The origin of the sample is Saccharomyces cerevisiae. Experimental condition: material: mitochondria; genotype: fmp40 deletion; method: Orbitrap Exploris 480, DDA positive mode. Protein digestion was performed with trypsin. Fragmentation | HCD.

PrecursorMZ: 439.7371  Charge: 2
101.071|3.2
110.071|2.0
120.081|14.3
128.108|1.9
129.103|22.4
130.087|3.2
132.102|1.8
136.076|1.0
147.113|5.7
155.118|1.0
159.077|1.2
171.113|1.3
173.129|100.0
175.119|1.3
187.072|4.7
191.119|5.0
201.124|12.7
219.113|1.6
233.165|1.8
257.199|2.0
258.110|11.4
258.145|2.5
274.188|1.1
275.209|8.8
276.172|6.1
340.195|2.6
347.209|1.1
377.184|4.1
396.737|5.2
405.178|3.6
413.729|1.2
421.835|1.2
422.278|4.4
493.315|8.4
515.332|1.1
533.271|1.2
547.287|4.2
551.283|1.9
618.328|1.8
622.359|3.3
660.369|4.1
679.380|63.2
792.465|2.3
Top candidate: unassigned
Observed mass: 877.460 Da